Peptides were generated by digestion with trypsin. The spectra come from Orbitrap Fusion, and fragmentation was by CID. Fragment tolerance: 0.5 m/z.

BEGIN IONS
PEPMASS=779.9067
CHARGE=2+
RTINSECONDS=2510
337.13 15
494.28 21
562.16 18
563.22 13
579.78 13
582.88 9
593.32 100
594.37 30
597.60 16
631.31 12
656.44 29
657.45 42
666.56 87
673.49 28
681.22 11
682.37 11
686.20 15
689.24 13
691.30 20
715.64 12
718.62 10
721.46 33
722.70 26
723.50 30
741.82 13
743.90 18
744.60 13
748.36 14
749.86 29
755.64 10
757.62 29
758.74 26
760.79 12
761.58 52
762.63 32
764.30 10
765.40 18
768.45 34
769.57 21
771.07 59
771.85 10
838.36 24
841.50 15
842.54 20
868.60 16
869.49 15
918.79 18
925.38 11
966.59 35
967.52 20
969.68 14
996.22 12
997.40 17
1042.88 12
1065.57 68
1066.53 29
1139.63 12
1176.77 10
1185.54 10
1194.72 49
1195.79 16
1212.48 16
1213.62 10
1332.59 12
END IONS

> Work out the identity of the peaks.
562.16,y6
691.30,y7 +E
838.36,y8 +F
966.59,y9 +Q
1065.57,y10 +V
1194.72,y11 +E
666.56,y12(2+) +H
494.28,b5
593.32,b6 +V
721.46,b7 +Q
868.60,b8 +F
997.40,b9 +E
1212.48,b12 +SGA
771.07,prec-18(2+)
594.37,b6+i
967.52,y9+i
1195.79,y11+i
1213.62,b12+i

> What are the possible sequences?
1. GGLHEVQFESGASLK, confident, 99%

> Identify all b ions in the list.
b5, b6, b7, b8, b9 and b12.

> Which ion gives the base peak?
m/z: 593.32 | Ion: b6 | Description: the first 6 residues (GGLHEV), charge 1+